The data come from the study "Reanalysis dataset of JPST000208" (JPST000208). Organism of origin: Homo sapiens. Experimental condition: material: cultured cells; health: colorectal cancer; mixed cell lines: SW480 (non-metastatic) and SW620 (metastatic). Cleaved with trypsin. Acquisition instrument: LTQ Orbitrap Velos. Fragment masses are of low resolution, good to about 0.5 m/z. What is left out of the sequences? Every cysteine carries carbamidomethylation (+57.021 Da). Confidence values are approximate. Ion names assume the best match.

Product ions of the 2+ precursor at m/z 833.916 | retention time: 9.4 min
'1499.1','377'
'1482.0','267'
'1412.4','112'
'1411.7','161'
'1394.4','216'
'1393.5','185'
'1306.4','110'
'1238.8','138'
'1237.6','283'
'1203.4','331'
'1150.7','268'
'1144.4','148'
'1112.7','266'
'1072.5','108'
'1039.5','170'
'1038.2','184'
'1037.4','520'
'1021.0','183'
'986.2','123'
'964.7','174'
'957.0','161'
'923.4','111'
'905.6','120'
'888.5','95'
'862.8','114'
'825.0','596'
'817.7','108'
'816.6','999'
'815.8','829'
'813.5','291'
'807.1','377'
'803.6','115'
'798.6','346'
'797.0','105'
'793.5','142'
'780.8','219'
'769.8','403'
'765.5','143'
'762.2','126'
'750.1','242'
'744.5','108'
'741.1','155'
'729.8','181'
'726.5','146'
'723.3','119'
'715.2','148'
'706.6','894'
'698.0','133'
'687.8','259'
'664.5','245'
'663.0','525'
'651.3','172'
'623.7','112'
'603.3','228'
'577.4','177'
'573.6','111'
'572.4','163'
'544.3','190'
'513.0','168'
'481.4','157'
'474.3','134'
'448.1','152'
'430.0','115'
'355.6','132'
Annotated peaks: 577.4 y5, 664.5 y6, 765.5 y7, 923.4 y9, 1037.4 y10, 1150.7 y11, 1237.6 y12, 663.0 y13++, 1411.7 y14, 706.6 y14++, 1499.1 y15, 750.1 y15++, 798.6 y16++, 744.5 b8, 905.6 y9-H2O, 726.5 b8-H2O, 813.5 b9-H2O, 1072.5 b12-H2O, 825.0 prec-H2O++
Candidate peptides: {"APSSSSLNSATSSQSKK": "99%"}
Chemical formula: C66H115N21O29
Theoretical neutral mass: 1665.8170 Da
Bond coverage: 11 of 16
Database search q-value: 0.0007
From protein: DnaJ homolog subfamily C member 21 (DNAJC21, Q5F1R6)
Residues: 509-525
Order not fixed by the main ion series: S9-A10, S13-K17